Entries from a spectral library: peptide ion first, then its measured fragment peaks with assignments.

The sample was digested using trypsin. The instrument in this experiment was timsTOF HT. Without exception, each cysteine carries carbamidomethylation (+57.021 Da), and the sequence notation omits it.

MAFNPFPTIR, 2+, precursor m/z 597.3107
<peaks>
305.13; 4
333.16; 6 <internal AFN>
341.25; 3
365.71; 6 <y6 2+>
405.71; 7
419.18; 4
464.20; 6 <b4>
469.28; 6 <y4-NH3>
486.30; 8
486.30; 15 <y4>
514.25; 4
547.32; 5
547.33; 10
564.28; 6
574.81; 3
579.32; 5
587.83; 3
615.34; 4
633.36; 3
633.37; 10 <y5>
633.38; 4
647.32; 4
690.36; 3
730.43; 100 <y6>
765.36; 5
844.46; 39 <y7>
844.49; 5
855.43; 5
856.45; 3
857.46; 8
909.44; 4
951.53; 6
952.53; 8
991.52; 3
991.53; 3 <y8>
1062.57; 4 <y9>
1174.66; 6
1176.59; 10
</peaks>
P(correct): 0.99

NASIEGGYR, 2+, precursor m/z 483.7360
<peaks>
238.09; 2
255.11; 2 <b3-H2O>
273.12; 2 <b3>
321.15; 2 <y2-NH3>
330.17; 2 <internal SIE>
341.18; 2
351.17; 2
363.09; 2
368.19; 5 <b4-H2O>
395.20; 2 <y3>
401.21; 3
422.70; 3
435.20; 1 <y4-NH3>
452.22; 41 <y4>
452.43; 1
464.55; 1
474.73; 7 <p-H2O 2+>
499.23; 1
563.26; 6 <y5-H2O>
581.25; 1
581.27; 72 <y5>
694.35; 41 <y6>
704.34; 1
746.34; 2
763.36; 4
763.38; 3 <y7-H2O>
764.34; 2
781.38; 100 <y7>
844.41; 2
852.41; 4
852.42; 10 <y8>
862.41; 28
931.41; 5
948.45; 13
</peaks>
P(correct): 0.99

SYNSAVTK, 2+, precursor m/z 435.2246
<peaks>
223.11; 12 <a2>
248.16; 7 <y2>
251.12; 2
273.12; 3
273.12; 3 <internal NSA>
343.21; 2
347.23; 3 <y3>
354.18; 2
392.21; 2
399.21; 3
418.27; 3 <y4>
453.19; 2
456.21; 3
505.22; 2
505.30; 24 <y5>
584.30; 3
589.32; 2
601.33; 8 <y6-H2O>
602.31; 20 <y6-NH3>
619.34; 100 <y6>
620.33; 3
629.33; 19
630.30; 3
672.30; 3
757.40; 3
765.38; 10 <y7-NH3>
782.40; 8 <y7>
793.38; 2
805.40; 4
852.42; 3
868.38; 2
</peaks>
P(correct): 0.99

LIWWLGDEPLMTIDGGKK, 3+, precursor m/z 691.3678
<peaks>
338.11; 18
366.70; 17
373.17; 17 <internal WW>
458.67; 14
504.28; 25 <y5>
600.34; 17 <y6-NH3>
630.34; 15
630.71; 16
642.32; 18
643.80; 14
647.77; 20
652.33; 14 <y12 2+>
665.88; 14
669.28; 14
680.85; 46 <y13 2+>
718.41; 31 <y7>
728.37; 12
731.39; 17
765.95; 12
830.42; 47 <y15 2+>
847.38; 19
849.45; 23 <y8>
1059.59; 41 <y10>
1316.57; 51
1473.77; 100 <y14>
1642.82; 21 <y15-NH3>
1659.85; 20 <y15>
1845.91; 80 <y16>
</peaks>
P(correct): 0.99

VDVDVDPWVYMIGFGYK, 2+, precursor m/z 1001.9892
<peaks>
314.17; 15 <b3>
330.13; 11 <internal DVD>
367.20; 8 <y3>
418.24; 4
429.20; 89 <b4>
482.26; 7
483.24; 5
489.29; 4
498.23; 6
498.24; 5
500.27; 14 <a5>
528.27; 57 <b5>
544.23; 13
545.25; 6
571.29; 55 <y5>
625.29; 7 <b6-H2O>
643.30; 76 <b6>
680.84; 6 <y11 2+>
684.37; 16 <y6>
712.33; 10
738.35; 4 <y12 2+>
740.34; 5 <b7>
774.44; 6
815.41; 26 <y7>
816.42; 4
886.33; 4
886.51; 4
908.43; 4 <b8-H2O>
926.43; 16 <b8>
926.44; 7
978.47; 33 <y8>
979.49; 4
995.08; 3
998.35; 3
999.60; 4
1025.50; 14 <b9>
1078.55; 4
1360.67; 30 <y11>
1361.68; 40 <y11 iso1>
1432.69; 3 <b12>
1475.71; 11 <y12>
1477.68; 4
1477.70; 4
1480.85; 10
1662.74; 3
1788.87; 19 <y15>
1984.95; 12
2000.20; 6
2001.02; 9
2002.06; 6
2002.97; 100 <p>
2005.96; 19
</peaks>
P(correct): 0.99